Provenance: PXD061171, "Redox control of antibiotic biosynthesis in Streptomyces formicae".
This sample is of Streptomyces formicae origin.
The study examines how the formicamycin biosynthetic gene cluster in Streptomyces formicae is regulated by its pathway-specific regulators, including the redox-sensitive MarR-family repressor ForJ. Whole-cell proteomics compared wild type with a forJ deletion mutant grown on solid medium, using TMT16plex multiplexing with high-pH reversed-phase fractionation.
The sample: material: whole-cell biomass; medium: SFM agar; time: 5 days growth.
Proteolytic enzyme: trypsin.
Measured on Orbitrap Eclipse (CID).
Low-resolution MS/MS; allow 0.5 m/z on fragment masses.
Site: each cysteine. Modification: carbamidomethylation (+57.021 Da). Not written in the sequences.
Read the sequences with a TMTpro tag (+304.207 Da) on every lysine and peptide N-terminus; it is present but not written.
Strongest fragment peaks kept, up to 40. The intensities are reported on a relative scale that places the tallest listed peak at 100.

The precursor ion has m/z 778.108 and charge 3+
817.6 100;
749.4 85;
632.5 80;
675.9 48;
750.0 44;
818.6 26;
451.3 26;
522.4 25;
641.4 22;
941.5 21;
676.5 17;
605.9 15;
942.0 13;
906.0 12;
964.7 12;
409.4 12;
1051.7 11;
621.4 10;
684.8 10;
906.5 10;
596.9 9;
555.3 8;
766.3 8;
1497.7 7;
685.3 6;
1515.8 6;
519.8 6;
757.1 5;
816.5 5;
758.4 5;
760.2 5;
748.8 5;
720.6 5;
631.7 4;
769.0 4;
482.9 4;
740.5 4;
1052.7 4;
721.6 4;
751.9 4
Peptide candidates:
1. SDIAEFAATASFPVVAK (almost certain)
Modifications: only the fixed ones; Formula: C95[13C]14H172N20[15N]4O31; Intensity explained: 81%; Bond coverage: 11 of 16; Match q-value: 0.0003; Protein: ATP-grasp domain-containing protein (KY5_4723, A0A291QDG3); Position in protein: 169-185; Species: Streptomyces formicae; Neutral mass: 2331.302 Da; Order not shown by the fragments: S1-E5, F6-A7
Ions assigned: 409.4 = y5^2; 451.3 = y1; 482.9 = y6^2; 519.8 = b7^2; 522.4 = y2; 555.3 = b8^2; 596.9 = b9-H2O^2; 605.9 = b9^2; 621.4 = y3; 632.5 = b10-H2O^2; 641.4 = b10^2; 675.9 = b11-H2O^2; 684.8 = b11^2; 720.6 = y4; 749.4 = b12-H2O^2; 757.1 = y12^2; 758.4 = b12^2; 817.6 = y5; 818.6 = y5 M+1; 906.0 = b15^2; 941.5 = b16^2; 964.7 = y6; 1051.7 = y7; 1052.7 = y7 M+1; 1497.7 = b12-H2O; 1515.8 = b12